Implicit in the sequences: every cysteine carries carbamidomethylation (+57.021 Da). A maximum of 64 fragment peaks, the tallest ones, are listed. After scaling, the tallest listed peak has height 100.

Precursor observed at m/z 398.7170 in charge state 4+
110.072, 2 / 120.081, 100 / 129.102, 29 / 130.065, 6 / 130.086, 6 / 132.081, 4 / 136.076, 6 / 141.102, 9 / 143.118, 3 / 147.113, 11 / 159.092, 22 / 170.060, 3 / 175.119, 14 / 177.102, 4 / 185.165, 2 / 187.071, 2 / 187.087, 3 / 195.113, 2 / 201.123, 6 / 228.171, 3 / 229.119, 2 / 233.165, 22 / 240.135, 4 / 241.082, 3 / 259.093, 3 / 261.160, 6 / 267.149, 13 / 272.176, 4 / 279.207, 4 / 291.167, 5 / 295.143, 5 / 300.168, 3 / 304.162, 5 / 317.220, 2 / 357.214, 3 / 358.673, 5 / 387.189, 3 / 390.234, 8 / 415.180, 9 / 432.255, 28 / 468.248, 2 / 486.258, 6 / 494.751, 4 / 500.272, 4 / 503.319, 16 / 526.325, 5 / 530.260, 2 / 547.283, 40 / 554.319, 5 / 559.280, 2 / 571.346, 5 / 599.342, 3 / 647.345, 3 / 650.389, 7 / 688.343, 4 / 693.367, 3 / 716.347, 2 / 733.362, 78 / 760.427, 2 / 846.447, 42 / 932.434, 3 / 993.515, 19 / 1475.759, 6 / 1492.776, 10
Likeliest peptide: VKEELFLWDKER
Match confidence: secure, 99%
Monoisotopic mass: 1590.8406 Da; Precursor mass error: -1.1 ppm; Matched intensity: 69%; Source protein: Trimethyllysine dioxygenase, mitochondrial (NEMVEDRAFT_v1g122521, A7SLB9); Location: 76-87; Species: Nematostella vectensis
Ions assigned:
- 120.081: F immonium
- 733.362: y(5)
- 846.447: y(6)
- 547.283: y(4)
- 432.255: y(3)
- 233.165: int. LF-CO
- 159.092: W immonium
- 993.515: y(7)
- 175.119: y(1)
- 1492.776: y(11)
- 486.258: b(4)
- 261.160: int. LF
- 1475.759: y(11)-NH3
- 358.673: y(5)-NH3^2+
- 291.167: b(5)-H2O^2+
- 304.162: y(2)
- 571.346: a(5)
- 500.272: int. KEEL
- 357.214: b(3)
- 228.171: b(2)
- 259.093: int. EE
- 300.168: b(5)^2+
- 599.342: b(5)
- 387.189: int. KEE
- 241.082: int. EE-H2O
- 716.347: y(5)-NH3
- 530.260: y(4)-NH3
- 468.248: b(4)-H2O

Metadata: Species sampled: Nematostella vectensis. The proteins underwent trypsin digestion. The spectra were recorded on Q Exactive. The peak lists were processed by MaxQuant, which moves fragments of known charge to their 1+ m/z.